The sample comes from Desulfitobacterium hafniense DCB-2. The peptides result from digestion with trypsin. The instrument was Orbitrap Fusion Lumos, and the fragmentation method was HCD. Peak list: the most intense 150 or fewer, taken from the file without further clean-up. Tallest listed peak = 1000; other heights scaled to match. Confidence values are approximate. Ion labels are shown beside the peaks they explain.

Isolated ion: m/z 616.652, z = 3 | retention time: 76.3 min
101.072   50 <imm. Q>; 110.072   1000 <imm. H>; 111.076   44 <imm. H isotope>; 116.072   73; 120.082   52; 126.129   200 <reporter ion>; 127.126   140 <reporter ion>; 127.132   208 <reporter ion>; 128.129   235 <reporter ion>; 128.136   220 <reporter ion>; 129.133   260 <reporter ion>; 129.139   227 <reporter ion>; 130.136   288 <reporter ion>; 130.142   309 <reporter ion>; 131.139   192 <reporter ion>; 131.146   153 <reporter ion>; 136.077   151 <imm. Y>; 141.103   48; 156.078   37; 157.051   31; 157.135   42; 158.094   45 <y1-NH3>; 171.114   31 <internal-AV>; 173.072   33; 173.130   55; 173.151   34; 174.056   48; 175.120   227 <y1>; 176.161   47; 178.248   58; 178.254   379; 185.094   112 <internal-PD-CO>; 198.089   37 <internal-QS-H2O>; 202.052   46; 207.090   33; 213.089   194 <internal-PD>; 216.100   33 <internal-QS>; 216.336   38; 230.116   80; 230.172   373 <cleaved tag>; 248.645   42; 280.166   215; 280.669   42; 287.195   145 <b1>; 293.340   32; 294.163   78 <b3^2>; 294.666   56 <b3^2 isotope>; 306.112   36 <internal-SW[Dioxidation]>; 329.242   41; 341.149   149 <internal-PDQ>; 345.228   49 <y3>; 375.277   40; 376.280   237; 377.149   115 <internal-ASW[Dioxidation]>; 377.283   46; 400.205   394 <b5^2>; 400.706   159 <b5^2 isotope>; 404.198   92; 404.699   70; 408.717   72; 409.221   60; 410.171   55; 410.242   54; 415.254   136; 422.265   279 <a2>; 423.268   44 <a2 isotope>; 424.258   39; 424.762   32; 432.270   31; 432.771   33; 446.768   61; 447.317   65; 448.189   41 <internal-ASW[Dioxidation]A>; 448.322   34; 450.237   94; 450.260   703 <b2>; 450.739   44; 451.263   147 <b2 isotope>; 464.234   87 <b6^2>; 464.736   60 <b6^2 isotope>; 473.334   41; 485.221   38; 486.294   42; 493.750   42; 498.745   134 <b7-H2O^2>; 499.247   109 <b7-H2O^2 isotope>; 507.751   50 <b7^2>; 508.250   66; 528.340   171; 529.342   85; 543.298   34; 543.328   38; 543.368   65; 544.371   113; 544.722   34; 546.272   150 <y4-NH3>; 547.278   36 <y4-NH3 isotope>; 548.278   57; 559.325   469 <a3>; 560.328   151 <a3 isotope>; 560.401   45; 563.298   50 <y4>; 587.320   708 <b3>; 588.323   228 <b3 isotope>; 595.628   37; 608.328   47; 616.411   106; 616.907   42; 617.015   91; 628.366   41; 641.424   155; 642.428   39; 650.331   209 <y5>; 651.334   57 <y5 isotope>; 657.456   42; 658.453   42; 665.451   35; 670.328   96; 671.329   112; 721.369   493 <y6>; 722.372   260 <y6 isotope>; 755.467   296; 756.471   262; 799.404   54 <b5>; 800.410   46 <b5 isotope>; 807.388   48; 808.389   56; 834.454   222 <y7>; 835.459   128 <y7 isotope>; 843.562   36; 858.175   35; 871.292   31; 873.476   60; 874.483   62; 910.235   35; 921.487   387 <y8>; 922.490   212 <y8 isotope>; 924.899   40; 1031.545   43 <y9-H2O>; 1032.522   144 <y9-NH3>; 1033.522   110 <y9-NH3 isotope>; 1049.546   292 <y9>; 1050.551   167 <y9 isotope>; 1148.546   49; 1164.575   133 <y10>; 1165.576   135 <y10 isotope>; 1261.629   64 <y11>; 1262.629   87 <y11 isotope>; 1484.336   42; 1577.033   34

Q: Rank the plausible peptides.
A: [TMT6plex]-GYHPDQSIASW[Dioxidation]AVR [fairly high]

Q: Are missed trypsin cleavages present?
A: Missed cleavages: none.

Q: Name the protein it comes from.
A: Aldo/keto reductase (Dhaf_2587, B8FVA5), residues 218 to 231.

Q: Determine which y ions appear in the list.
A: y1, y3, y4, y5, y6, y7, y8, y9, y10 and y11.